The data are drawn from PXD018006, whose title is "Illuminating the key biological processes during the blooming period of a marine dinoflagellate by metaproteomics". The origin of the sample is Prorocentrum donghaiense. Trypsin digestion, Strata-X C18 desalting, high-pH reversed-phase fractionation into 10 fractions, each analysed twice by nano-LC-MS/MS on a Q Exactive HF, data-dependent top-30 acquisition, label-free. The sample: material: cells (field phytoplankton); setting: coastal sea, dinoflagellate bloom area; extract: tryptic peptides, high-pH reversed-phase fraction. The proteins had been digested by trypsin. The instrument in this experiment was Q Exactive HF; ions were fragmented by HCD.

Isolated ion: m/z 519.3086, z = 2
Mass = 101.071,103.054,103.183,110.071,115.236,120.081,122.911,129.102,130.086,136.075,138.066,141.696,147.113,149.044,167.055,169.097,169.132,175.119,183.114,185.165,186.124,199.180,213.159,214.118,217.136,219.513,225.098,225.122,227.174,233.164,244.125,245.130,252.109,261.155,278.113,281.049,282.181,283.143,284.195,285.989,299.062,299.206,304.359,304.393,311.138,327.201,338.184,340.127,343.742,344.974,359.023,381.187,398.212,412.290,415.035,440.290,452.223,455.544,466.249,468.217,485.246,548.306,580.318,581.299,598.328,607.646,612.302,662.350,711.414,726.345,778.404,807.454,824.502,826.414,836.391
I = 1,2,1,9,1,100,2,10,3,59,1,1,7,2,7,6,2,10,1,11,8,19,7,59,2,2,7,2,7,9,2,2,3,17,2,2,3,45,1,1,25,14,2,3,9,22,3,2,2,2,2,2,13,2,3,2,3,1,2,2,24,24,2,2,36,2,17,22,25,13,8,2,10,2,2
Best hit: GGVLIISHNK
Probability: 99%
Modified residues: none | Molecular formula: C46H80N14O13 | Calculated monoisotopic mass: 1036.6029 Da | Share of listed intensity explained: 37% | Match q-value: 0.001 | Neutral mass: 1036.603 Da | Order taken from the database: G1-V3
Matched peaks: y1 147.113, y2 261.155, y3 398.212, y4 485.246, y5 598.328, y6 711.414, y7 824.502, b3 214.118, b4 327.201, b5 440.290, y1-18 129.102, y1-17 130.086, y2-17 244.125, y3-17 381.187, y4-17 468.217, y5-18 580.318, y5-17 581.299, a3 186.124, a4 299.206, a5 412.290, internal-ISH 338.184, internal-ISHN 452.223, imm(H) 110.071